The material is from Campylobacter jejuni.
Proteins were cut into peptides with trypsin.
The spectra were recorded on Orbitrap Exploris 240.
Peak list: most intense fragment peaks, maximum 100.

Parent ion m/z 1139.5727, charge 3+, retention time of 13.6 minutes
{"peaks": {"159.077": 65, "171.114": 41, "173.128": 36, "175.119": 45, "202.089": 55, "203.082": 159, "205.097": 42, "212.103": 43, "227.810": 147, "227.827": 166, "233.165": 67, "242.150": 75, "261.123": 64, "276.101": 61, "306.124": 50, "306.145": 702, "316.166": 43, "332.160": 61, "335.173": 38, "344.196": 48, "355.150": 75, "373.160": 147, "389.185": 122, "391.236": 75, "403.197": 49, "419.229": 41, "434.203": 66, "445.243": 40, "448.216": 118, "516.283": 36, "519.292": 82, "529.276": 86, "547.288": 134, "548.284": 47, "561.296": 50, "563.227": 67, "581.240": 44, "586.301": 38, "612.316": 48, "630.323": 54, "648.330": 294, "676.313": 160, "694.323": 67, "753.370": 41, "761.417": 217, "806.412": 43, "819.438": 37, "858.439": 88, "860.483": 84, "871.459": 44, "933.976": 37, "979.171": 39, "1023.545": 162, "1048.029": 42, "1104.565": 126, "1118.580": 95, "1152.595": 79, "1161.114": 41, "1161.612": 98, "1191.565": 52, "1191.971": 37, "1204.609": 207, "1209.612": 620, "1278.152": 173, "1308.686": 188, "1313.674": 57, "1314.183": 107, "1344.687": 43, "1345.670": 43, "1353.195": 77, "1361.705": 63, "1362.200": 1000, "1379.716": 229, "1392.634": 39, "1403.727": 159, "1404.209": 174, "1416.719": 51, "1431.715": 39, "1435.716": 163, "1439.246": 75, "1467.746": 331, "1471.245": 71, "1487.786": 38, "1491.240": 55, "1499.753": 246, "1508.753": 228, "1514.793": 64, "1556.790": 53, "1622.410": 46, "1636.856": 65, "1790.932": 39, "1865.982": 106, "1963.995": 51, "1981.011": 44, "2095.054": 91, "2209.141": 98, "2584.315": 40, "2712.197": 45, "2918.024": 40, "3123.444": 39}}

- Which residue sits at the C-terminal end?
  Glutamate, i.e. E.

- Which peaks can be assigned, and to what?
  448.22 y4 | 561.30 y5 +L | 648.33 y6 +S | 761.42 y7 +I | 860.48 y8 +V | 1023.55 y9 +Y | 1152.60 y10 +E | 1308.69 y12 +VG | 1379.72 y13 +A | 1508.75 y14 +E | 1636.86 y15 +K | 1865.98 y17 +TQ | 1981.01 y18 +D | 2095.05 y19 +N | 1048.03 y19^2 | 1161.11 y21^2 +IL | 1204.61 y22^2 +S | 1278.15 y23^2 +F | 1313.67 y24^2 +A | 1362.20 y25^2 +P | 1435.72 y26^2 +M(ox) | 1471.25 y27^2 +A | 1499.75 y28^2 +G | 159.08 b2 +TG | 306.15 b3 +F | 419.23 b4 +I | 547.29 b6 +GA | 694.32 b7 +M(ox) | 1209.61 b12 | 1104.57 b21^2 | 630.32 y6-H2O | 1361.71 y13-H2O | 1964.00 y18-NH3 | 1353.20 y25-H2O^2 | 1403.73 y26-CH4SO^2 | 1439.25 y27-CH4SO^2 | 1467.75 y28-CH4SO^2 | 1491.24 y28-NH3^2 | 529.28 b6-H2O | 676.31 b7-H2O | 1191.57 b12-H2O | 391.24 a4 | 519.29 a6 | 171.11 internal IG | 205.10 internal GF | 242.15 internal IGA | 276.10 internal GAM(ox) | 316.17 internal PAF | 389.19 internal IGAM(ox) | 403.20 internal PAFS | 516.28 internal PAFSI | 1161.61 y21^2+i | 1314.18 y24^2+i

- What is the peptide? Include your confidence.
  TGFIGAM(ox)PAFSILNDTQKEAVGEYVISLSRGE [0.99]